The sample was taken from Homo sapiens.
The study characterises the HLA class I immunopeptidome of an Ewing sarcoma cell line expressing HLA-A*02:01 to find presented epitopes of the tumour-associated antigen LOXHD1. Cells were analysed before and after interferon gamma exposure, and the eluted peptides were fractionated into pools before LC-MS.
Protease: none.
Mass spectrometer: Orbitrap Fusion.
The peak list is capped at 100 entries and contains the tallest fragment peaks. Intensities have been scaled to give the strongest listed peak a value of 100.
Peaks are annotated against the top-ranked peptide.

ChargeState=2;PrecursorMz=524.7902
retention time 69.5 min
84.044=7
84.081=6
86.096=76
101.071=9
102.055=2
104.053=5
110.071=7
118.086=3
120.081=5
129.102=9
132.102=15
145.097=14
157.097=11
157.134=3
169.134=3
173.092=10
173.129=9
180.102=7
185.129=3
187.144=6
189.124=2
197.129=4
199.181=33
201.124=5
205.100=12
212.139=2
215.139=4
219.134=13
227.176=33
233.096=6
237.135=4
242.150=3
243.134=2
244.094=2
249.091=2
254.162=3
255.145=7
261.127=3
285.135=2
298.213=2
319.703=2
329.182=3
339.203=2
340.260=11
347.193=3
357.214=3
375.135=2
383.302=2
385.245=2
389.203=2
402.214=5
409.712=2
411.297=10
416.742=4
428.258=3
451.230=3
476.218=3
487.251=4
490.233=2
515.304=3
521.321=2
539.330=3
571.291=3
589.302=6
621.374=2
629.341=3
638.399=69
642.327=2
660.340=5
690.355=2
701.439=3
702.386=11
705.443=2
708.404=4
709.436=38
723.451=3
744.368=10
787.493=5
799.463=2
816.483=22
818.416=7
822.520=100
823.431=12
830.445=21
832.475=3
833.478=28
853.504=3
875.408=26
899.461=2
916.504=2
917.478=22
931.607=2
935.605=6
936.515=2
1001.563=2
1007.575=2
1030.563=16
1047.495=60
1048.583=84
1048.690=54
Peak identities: y1 +I = 132.102 | y2 +S = 219.134 | y3 +Q = 347.193 | y7 = 816.483 | b2 +TM = 233.096 | b4 +DK = 476.218 | b5 +L = 589.302 | b6 +I = 702.386 | b7 +Q = 830.445 | b8 +S = 917.478 | y2-H2O = 201.124 | y3-H2O = 329.182 | y7-NH3 = 799.463 | b5-H2O = 571.291 | b8-H2O = 899.461 | a2 = 205.100 | int(DKL) = 357.214 | imm. Q-NH3 = 84.044 | imm. K-NH3 = 84.081 | imm. L/I = 86.096 | imm. Q = 101.071 | imm. M = 104.053
Peptide call: TMDKLIQSI (99%)
Modified residues: none
From protein: Paired amphipathic helix protein Sin3a (SIN3A, Q96ST3)
Organism: Homo sapiens
Probable co-eluting peptide: LLLAPRPVAV, charge 2, m/z 524.85; its peaks: y1 = 118.086 | y2 = 189.124 | b2 = 227.176 | b3 = 340.260 | y4 = 385.245 | b4 = 411.297 | y6 = 638.399 | y7 = 709.436 | y8 = 822.520 | b9 = 931.607 | y9 = 935.605